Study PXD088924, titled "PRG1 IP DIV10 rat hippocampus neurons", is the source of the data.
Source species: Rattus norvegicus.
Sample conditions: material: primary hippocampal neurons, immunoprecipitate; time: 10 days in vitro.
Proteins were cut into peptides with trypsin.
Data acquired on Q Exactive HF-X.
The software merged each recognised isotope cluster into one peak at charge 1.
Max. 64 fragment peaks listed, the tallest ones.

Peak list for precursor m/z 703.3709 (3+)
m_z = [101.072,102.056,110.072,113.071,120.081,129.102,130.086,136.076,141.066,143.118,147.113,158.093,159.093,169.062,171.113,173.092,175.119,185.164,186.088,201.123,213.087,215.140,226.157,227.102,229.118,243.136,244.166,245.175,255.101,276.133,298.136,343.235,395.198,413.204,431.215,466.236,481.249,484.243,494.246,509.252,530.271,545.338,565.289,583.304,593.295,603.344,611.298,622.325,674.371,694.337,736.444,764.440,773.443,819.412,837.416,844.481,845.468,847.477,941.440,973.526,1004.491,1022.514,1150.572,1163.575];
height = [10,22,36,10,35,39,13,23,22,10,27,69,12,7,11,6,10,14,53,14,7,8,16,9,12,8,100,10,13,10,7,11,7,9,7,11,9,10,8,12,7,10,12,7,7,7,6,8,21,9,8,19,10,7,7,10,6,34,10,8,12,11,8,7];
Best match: NASVNAHLGSALEAVETTVPK
Confidence: high, 99%
Close rivals: none
Calculated mass: 2107.0909 Da
Intensity explained: 57%
Bond coverage: 11 of 20
Protein match: Tyrosine-protein kinase BAZ1B (Baz1b, A6J0E2)
Species: Rattus norvegicus
Measured neutral mass: 2107.091 Da
Order not fixed by the main ion series: N1-A2, S3-H7, L8-A11
Peak annotations: immonium E at 102.056; immonium H at 110.072; y1-H2O at 129.102; y1-NH3 at 130.086; int. LG-CO at 143.118; y1 at 147.113; a2 at 158.093; b2-NH3 at 169.062; int. LG at 171.113; b2 at 186.088; int. TV at 201.123; int. LE-CO at 215.140; y2-H2O at 226.157; int. VE at 229.118; int. LE at 243.136; y2 at 244.166; y3 at 343.235; b8-H2O 2+ at 395.198; int. VETT at 431.215; y5 at 545.338; y6 at 674.371; b7 at 694.337; y7 at 773.443; y8 at 844.481; y9 at 973.526; b11-H2O at 1004.491; b11 at 1022.514